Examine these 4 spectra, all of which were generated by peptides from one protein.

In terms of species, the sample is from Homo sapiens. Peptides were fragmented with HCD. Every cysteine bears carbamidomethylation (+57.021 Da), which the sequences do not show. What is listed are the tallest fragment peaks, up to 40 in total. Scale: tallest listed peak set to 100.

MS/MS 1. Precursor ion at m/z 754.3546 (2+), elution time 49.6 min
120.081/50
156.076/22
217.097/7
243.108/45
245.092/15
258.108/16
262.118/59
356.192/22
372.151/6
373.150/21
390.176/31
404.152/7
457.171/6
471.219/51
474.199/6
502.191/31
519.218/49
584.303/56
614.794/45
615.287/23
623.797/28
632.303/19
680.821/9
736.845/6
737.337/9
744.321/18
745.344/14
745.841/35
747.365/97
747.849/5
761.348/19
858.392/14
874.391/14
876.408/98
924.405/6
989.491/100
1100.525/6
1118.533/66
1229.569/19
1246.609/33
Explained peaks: F immonium = 120.08, y1 = 156.08, y2 = 243.11, b2-NH3 = 245.09, int(QE) = 258.11, b2 = 262.12, y3 = 356.19, int(NQE) = 372.15, b3-NH3 = 373.15, b3 = 390.18, y4 = 471.22, b4-NH3 = 502.19, b4 = 519.22, y5 = 584.30, y10-H2O(2+) = 614.79, y10(2+) = 623.80, b5 = 632.30, y11(2+) = 680.82, b6-NH3 = 744.32, precursor-H2O(2+) = 745.34, precursor-NH3(2+) = 745.84, y6 = 747.37, b6 = 761.35, y7-H2O = 858.39, y7 = 876.41, b7 = 924.41, y8 = 989.49, y9-H2O = 1100.53, y9 = 1118.53, y10-NH3 = 1229.57
Sequence: FNQELEYLDLSH (almost certain)

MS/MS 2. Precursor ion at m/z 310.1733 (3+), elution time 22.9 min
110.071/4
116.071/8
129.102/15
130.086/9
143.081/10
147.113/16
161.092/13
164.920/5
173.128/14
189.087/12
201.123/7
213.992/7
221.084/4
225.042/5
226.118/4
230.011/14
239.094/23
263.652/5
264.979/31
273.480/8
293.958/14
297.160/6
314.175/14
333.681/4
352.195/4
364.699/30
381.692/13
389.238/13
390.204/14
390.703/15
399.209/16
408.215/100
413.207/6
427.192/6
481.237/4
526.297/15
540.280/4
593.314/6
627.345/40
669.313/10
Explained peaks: H immonium = 110.07, y1-H2O = 129.10, y1-NH3 = 130.09, y1 = 147.11, int(ST-CO) = 161.09, a2 = 173.13, int(ST) = 189.09, b2 = 201.12, y4(2+) = 263.65, y5(2+) = 314.18, int(THL) = 352.20, y6(2+) = 364.70, y3 = 389.24, y7-H2O(2+) = 399.21, y7(2+) = 408.22, int(STTH) = 427.19, int(THLE) = 481.24, y4 = 526.30, b5 = 540.28, y5 = 627.35
Sequence: LSTTHLEK (almost certain)

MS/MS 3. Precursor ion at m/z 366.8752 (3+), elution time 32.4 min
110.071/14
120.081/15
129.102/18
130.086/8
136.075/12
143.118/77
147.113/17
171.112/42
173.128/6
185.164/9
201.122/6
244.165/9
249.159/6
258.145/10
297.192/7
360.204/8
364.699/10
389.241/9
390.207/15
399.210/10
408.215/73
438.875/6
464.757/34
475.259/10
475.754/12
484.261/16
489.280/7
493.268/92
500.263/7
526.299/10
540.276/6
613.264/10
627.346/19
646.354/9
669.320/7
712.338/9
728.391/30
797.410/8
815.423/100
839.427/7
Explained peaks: H immonium = 110.07, y1-H2O = 129.10, y1-NH3 = 130.09, a2 = 143.12, y1 = 147.11, b2 = 171.11, int(LS-CO) = 173.13, int(LS) = 201.12, y2-H2O = 258.15, y6(2+) = 364.70, y3 = 389.24, y7-H2O(2+) = 399.21, y7(2+) = 408.22, y8(2+) = 464.76, y9-H2O(2+) = 484.26, y9(2+) = 493.27, y4 = 526.30, y5 = 627.35, y6 = 728.39, y7-H2O = 797.41, y7 = 815.42
Sequence: LGLSTTHLEK (almost certain)

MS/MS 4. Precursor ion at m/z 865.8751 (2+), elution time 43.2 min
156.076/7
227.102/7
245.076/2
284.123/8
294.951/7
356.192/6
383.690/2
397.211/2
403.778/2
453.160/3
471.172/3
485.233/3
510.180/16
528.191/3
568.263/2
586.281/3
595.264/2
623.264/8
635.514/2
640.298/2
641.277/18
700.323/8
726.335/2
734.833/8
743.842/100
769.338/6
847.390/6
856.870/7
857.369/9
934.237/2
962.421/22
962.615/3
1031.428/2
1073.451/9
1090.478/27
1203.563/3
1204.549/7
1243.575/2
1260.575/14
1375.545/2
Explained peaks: y1 = 156.08, int(PE) = 227.10, b2 = 245.08, int(PEG) = 284.12, y3 = 356.19, b4-H2O = 453.16, b4 = 471.17, y4 = 485.23, b5-H2O = 510.18, b5 = 528.19, y5-H2O = 568.26, y5 = 586.28, b6-H2O = 623.26, b6 = 641.28, y6 = 700.32, y13-H2O(2+) = 734.83, y13(2+) = 743.84, b7 = 769.34, y7 = 847.39, precursor-H2O(2+) = 856.87, precursor-NH3(2+) = 857.37, y8 = 962.42, b9 = 1031.43, y9-NH3 = 1073.45, y9 = 1090.48, y10 = 1203.56, y11 = 1260.58, b12 = 1375.55
Sequence: EDPEGLQDFNTESLH (almost certain)

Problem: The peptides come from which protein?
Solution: Toll-like receptor 1 (TLR1, Q15399).

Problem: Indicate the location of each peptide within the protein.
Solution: FNQELEYLDLSH (91-102), LGLSTTHLEK (144-153), LSTTHLEK (146-153), EDPEGLQDFNTESLH (179-193).

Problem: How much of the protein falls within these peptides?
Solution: 37 of its 786 residues (5%).